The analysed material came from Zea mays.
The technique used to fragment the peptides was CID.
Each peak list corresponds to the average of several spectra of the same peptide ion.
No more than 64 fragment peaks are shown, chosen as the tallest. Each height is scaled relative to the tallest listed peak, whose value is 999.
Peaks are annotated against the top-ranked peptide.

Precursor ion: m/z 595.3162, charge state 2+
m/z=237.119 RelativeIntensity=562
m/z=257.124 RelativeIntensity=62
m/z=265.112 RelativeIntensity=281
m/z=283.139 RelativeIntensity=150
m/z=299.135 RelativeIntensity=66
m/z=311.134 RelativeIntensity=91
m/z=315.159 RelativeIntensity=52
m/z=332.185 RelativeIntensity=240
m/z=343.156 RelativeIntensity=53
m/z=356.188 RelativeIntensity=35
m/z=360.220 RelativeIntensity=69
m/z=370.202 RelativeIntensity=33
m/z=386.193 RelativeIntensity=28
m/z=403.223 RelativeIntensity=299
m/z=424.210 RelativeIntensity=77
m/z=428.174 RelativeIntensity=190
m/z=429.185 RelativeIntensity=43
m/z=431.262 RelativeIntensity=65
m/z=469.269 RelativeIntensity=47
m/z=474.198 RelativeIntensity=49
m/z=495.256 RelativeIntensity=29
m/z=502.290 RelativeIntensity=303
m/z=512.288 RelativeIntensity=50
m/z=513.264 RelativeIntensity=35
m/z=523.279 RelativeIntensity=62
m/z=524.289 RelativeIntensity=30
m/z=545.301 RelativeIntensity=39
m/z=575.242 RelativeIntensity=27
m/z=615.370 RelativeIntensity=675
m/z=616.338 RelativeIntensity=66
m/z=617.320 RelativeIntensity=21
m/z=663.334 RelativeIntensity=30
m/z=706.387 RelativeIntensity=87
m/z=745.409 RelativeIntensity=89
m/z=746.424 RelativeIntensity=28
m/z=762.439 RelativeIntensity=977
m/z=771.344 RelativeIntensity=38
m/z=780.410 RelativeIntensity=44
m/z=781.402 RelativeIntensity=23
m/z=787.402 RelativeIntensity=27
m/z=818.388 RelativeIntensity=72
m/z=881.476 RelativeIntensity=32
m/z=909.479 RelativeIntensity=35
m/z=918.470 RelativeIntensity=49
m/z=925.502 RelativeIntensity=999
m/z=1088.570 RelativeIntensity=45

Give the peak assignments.
y3 +NAK	332.185
y4 +A	403.223
y5 +V	502.290
y6 +L	615.370
y7 +F	762.439
y8 +Y	925.502
y9 +Y	1088.570
b2 +TY	265.112
b3 +Y	428.174
b4 +F	575.242
b6 +LV	787.402
y3-NH3	315.159
y4-NH3	386.193
y7-NH3	745.409
a2	237.119
int ANA	257.124
int YF-CO	283.139
int YF	311.134
int VANA	356.188
int FLV	360.220
int YFL	424.210
int FLVA	431.262
int YYF	474.198
int YFLV	523.279
b3 iso1	429.185
int YFLV iso1	524.289
y7-NH3 iso1	746.424

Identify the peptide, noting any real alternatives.
TYYFLVANAK
Confidence: 99%

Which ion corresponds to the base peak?
m/z 925.502 is labelled y8, which refers to the last 8 residues (YFLVANAK), charge 1+.